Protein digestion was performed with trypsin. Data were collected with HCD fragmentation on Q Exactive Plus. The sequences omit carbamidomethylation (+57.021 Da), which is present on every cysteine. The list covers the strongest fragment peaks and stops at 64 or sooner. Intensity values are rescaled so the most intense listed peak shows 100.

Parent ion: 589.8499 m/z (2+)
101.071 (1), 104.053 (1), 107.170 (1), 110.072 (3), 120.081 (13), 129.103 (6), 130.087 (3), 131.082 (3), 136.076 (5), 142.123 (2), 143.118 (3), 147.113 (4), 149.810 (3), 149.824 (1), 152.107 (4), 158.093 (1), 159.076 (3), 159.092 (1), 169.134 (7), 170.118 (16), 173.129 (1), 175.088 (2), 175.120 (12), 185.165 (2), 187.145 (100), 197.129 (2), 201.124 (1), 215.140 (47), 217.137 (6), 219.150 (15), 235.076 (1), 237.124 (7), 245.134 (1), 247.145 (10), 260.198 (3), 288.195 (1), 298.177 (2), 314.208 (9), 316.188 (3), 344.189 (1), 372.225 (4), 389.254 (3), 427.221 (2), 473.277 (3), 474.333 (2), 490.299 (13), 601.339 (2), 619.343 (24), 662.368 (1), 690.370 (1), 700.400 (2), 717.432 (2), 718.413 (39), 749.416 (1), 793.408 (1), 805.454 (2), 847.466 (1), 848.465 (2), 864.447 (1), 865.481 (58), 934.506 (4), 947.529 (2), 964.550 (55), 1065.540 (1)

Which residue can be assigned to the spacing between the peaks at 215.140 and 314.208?
With a residue mass of 99.068, valine (V) matches the gap of 99.068.

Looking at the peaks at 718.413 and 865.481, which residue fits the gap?
Here the gap is 147.068, a match for phenylalanine (F) with its residue mass of 147.068.

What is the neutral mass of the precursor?
The value is 1177.685 Da, the product of (m/z − 1.00728) and 2.

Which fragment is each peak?
y1 +R at 175.120, y2 +K[+86.0368] at 389.254, y3 +T at 490.299, y4 +E at 619.343, y5 +V at 718.413, y6 +F at 865.481, y7 +V at 964.550, b2 +TI at 215.140, b3 +V at 314.208, y1-NH3 at 158.093, y2-NH3 at 372.225, y3-NH3 at 473.277, y5-H2O at 700.400, y6-H2O at 847.466, y7-NH3 at 947.529, b2-H2O at 197.129, a2 at 187.145, internal VF-CO at 219.150, internal VF at 247.145, internal TK[+86.0368]-CO at 288.195, internal TK[+86.0368]-H2O at 298.177, internal TK[+86.0368] at 316.188, imm(F) at 120.081

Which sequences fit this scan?
TIVFVETK[+86.0368]R
Chance of being right: 0.90

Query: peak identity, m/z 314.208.
The peak at m/z 314.208 is the ion b3, which here means the first 3 residues (TIV), charge 1+.

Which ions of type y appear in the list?
y1, y2, y3, y4, y5, y6 and y7.